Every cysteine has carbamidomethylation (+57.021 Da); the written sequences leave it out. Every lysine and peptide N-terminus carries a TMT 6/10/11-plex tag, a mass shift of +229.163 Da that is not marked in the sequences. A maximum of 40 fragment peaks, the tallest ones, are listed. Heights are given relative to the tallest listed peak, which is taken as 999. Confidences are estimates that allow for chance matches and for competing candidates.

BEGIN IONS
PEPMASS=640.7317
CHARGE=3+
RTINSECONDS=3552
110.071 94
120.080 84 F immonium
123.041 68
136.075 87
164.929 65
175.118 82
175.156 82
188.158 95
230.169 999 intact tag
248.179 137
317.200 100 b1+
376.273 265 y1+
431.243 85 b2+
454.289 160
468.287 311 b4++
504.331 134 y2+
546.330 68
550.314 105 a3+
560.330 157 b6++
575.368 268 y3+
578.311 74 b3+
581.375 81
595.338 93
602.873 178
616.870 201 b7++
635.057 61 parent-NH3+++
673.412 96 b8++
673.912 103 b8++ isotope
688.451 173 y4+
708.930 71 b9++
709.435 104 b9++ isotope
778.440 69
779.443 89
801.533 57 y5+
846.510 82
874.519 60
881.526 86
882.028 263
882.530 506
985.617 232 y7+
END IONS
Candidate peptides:
1. SNFKPSLLAQK [99%]
Modified residues: only the fixed ones
Mass error: -4.2 ppm
Matched intensity: 60%
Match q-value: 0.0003
Protein's organism: Mus musculus
Neutral mass: 1919.173 Da
Order taken from the database: P5-S6

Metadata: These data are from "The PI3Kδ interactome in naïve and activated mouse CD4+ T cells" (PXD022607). This sample is of Mus musculus origin. Sample conditions: material: CD4+ T cell blasts; extract: streptavidin affinity purification; mixed: p110δ-AviTag vs control pull-down, unstimulated vs TCR-stimulated. Cleavage enzyme: trypsin. The peptide ions were fragmented by HCD; the mass spectrometer was Q Exactive Plus.